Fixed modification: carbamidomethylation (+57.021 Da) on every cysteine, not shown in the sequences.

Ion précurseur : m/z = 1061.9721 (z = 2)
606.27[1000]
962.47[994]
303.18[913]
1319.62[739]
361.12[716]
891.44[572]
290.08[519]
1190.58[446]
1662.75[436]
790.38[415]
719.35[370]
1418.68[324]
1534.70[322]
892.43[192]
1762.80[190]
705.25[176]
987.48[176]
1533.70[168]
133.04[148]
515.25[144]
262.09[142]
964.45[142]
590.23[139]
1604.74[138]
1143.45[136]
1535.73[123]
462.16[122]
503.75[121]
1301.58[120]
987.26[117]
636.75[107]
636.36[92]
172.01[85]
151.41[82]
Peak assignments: 303.18 y2 +QR, 606.27 y5 +GMD, 719.35 y6 +I, 790.38 y7 +A, 891.44 y8 +T, 962.47 y9 +A, 1190.58 y11 +EV, 1319.62 y12 +E, 1418.68 y13 +V, 1533.70 y14 +D, 1604.74 y15 +A, 1762.80 y17 +TG, 290.08 b2 +CE, 361.12 b3 +A, 462.16 b4 +T, 590.23 b6 +GA, 705.25 b7 +D, 1143.45 b11-H2O, 133.04 a1, 262.09 a2
Candidate: CEATGADVEEVATAIGMDQR
Conf.: 99%
Mods: only the fixed ones | Elemental formula: C84H139N25O35S2 | Theoretical neutral mass: 2121.9307 Da | Precursor error: -0.5 ppm | Residues whose order the peaks leave open: C1-E2, E10-V11, G16-D18, Q19-R20

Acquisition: Taxonomy: Homo sapiens. The sample: method: Q Exactive, LC-MS/MS. MS/MS fragmentation: HCD.